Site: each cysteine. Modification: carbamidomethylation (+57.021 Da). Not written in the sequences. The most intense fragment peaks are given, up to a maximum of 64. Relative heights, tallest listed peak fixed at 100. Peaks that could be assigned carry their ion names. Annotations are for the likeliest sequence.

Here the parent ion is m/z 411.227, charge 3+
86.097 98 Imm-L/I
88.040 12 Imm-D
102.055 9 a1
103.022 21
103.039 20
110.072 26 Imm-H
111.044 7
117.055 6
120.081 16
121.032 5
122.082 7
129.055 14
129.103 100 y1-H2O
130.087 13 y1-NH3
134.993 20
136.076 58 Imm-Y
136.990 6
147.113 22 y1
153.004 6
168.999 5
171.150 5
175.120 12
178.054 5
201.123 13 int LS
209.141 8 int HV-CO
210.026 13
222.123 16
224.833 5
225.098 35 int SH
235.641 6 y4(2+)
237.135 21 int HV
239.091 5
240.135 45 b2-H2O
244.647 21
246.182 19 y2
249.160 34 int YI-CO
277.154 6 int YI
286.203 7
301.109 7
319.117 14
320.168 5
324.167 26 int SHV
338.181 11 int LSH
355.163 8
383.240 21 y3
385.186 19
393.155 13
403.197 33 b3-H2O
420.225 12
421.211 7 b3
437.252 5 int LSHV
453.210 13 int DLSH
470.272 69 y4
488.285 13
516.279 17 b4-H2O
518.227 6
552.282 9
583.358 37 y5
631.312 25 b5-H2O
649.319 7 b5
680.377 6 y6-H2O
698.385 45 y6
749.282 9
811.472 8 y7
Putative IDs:
1. EKYIDLSHVK | very strong
Monoisotopic mass: 1230.6608 Da | Intensity explained: 72% | Cleavages seen: 7 of 9 | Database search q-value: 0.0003 | Protein: ATP-dependent RNA helicase SUB2 (SUB2, Q07478) | Organism: Saccharomyces cerevisiae

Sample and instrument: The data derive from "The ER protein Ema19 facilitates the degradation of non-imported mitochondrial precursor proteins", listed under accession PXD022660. Organisms in this study: Chlamydomonas reinhardtii and Saccharomyces cerevisiae. The sample: material: cell lysate; medium: full medium with 2% glucose; extract: GFP-Trap co-immunoprecipitation, on-bead tryptic digest. The sample was digested using trypsin. Measurements were performed with Q Exactive HF as the instrument. The software merged each recognised isotope cluster into one peak at charge 1.